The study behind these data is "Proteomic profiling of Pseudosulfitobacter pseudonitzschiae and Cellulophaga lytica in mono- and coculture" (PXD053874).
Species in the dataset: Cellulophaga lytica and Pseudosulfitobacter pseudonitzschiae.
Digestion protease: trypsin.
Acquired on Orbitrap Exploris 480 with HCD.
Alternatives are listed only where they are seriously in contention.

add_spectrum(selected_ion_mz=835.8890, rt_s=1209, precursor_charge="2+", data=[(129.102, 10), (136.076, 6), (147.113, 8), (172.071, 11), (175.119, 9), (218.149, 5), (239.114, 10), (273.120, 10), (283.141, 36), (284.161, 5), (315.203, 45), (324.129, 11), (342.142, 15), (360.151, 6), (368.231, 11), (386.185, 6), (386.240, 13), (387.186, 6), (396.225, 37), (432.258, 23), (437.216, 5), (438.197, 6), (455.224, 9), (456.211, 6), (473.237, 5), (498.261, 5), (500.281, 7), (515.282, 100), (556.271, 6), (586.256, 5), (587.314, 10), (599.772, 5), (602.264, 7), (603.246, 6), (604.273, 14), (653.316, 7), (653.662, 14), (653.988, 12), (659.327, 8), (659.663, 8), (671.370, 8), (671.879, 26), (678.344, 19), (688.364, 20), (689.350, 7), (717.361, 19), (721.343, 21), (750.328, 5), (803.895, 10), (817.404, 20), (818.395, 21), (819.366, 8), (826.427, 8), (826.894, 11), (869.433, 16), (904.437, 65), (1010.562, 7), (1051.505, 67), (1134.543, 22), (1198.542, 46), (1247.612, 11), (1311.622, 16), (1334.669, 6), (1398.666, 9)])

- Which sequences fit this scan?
  GNTSLM(+15.99)FSETSNAPAK (99%)

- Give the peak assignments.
  1051.505: y10; 904.437: y9; 1198.542: y11; 315.203: y3; 283.141: internal NAP; 1134.543: y11-CH4SO; 817.404: y8; 688.364: y7; 1311.622: y12; 342.142: b4-H2O; 386.240: y4; 368.231: y4-H2O; 172.071: b2; 587.314: y6; 129.102: y1-H2O; 273.120: b3; 455.224: b5-H2O; 1398.666: y13; 147.113: y1; 602.264: b6-H2O; 500.281: y5; 603.246: b6-NH3; 556.271: b6-CH4SO; 360.151: b4; 456.211: b5-NH3; 599.772: y11 2+; 473.237: b5; 218.149: y2

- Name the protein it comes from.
  Large ribosomal subunit protein uL10 (rplJ, F0RA32, Cellulophaga lytica), residues 78 to 93.

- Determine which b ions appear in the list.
  b2, b3, b4 and b5.

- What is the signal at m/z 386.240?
  m/z 386.240 is identified as y4, representing the last 4 residues (APAK), charge 1+.

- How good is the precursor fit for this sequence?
  Theory gives m/z 835.8882; the error is then +1.0 ppm.